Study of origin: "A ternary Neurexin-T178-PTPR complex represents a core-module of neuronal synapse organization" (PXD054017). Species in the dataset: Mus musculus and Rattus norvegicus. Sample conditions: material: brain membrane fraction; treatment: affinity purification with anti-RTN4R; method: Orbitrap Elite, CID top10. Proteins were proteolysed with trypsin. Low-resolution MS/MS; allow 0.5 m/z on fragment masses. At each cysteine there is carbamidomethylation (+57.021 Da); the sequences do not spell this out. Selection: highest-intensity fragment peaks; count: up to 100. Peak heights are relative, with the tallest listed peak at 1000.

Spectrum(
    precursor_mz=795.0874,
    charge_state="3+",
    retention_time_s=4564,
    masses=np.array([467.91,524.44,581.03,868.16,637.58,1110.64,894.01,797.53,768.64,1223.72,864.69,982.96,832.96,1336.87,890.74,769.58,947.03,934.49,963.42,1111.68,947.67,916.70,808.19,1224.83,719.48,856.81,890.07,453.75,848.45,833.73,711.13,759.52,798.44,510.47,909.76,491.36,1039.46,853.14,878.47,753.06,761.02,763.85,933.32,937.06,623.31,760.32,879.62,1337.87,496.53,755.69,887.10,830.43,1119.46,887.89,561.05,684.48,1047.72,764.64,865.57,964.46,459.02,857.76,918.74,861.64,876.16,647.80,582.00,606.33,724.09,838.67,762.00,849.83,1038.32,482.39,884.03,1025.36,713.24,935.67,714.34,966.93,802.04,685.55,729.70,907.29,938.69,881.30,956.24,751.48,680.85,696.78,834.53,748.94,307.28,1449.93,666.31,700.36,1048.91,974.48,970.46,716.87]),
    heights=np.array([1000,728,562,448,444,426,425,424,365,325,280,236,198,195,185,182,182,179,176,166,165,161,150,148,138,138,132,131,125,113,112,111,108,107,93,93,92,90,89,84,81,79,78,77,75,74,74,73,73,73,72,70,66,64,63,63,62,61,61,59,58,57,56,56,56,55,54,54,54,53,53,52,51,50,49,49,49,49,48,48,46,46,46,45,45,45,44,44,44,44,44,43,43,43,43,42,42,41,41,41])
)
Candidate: (+27.99)-RLGANSGLHIIIFDEIDAICK [uncertain]; else RLGANS(+27.99)GLHIIIFDEIDAICK [outside chance]
Precursor neutral mass: 2382.240 Da
Fragment annotation, assuming the first:
y(2) 307.28
b(9)^2 467.91
y(4) 491.36
b(10)^2 524.44
b(11)^2 581.03
y(5) 606.33
b(12)^2 637.58
b(7) 684.48
b(13)^2 711.13
y(6) 719.48
b(14)-H2O^2 759.52
b(14)^2 768.64
b(8) 797.53
b(8) iso1 798.44
b(15)^2 832.96
y(7) 848.45
b(9) 934.49
b(9) iso1 935.67
b(17)^2 947.03
y(8) 963.42
y(8) iso1 964.46
b(18)^2 982.96
b(19)^2 1039.46
b(10) 1047.72
b(10) iso1 1048.91
y(9) 1110.64
y(9) iso1 1111.68
y(10) 1223.72
y(10) iso1 1224.83
y(11) 1336.87
y(11) iso1 1337.87
y(12) 1449.93